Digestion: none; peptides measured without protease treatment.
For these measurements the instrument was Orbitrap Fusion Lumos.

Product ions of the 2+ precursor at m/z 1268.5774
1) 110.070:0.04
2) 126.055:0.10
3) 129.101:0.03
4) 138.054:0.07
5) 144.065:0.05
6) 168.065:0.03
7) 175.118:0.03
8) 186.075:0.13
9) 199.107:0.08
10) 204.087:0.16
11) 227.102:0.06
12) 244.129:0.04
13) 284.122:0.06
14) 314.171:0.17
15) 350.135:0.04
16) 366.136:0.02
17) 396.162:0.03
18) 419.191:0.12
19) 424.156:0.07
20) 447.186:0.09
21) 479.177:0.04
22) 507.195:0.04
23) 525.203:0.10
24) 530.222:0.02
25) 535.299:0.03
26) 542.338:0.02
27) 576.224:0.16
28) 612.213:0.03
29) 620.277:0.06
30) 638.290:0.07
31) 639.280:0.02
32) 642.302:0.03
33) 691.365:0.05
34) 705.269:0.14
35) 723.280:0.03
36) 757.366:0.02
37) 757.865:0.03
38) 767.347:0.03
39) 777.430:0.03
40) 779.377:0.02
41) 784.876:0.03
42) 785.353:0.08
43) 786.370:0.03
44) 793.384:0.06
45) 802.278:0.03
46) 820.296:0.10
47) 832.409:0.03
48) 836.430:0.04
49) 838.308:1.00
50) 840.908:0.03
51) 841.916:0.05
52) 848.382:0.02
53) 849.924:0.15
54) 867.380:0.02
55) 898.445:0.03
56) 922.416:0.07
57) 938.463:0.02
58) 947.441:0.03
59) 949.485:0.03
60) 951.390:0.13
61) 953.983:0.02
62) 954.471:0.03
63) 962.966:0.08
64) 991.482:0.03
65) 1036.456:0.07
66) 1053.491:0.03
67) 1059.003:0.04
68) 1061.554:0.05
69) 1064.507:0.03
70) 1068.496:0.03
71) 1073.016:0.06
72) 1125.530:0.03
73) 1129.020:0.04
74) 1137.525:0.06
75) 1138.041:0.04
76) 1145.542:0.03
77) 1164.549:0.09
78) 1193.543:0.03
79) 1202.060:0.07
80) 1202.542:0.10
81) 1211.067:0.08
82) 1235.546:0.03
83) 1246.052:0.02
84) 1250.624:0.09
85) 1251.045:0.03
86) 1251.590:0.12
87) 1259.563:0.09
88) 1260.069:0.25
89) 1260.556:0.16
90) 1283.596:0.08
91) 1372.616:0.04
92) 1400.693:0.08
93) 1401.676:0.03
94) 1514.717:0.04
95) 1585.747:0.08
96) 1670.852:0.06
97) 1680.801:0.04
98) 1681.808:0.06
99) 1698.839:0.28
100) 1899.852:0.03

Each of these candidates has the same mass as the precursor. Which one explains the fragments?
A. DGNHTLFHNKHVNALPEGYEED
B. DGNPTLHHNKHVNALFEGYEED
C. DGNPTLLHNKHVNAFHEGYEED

A (DGNHTLFHNKHVNALPEGYEED).

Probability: 99%
Annotation: y5 612.213; y7 838.308; y8 951.390; y11 1235.546; y12 1372.616; y19^2+ 1125.530; y21^2+ 1211.067; b4 424.156; b5 525.203; b6 638.290; b7 785.353; b8 922.416; b9 1036.456; b10 1164.549; b12 1400.693; b13 1514.717; b13^2+ 757.865; b14 1585.747; b14^2+ 793.384; b15 1698.839; b15^2+ 849.924; b16^2+ 898.445; b17^2+ 962.966; b18^2+ 991.482; b19^2+ 1073.016; b20^2+ 1137.525; b21^2+ 1202.060; y7-H2O 820.296; y21-NH3^2+ 1202.542; b5-H2O 507.195; b6-H2O 620.277; b7-H2O 767.347; b11-H2O 1283.596; b11-H2O^2+ 642.302; b14-NH3^2+ 784.876; b15-NH3 1681.808; b15-H2O^2+ 840.908; b17-NH3^2+ 954.471; b19-NH3^2+ 1064.507; b20-NH3^2+ 1129.020; b21-NH3^2+ 1193.543; a4 396.162; a7 757.366; a15 1670.852; precursor-H2O^2+ 1259.563; precursor-NH3^2+ 1260.069; internal PE-CO 199.107; internal PE 227.102; internal PEG 284.122; internal EGY 350.135; internal PEGY 447.186; internal EGYE 479.177; internal PEGYEE 705.269; H immonium 110.070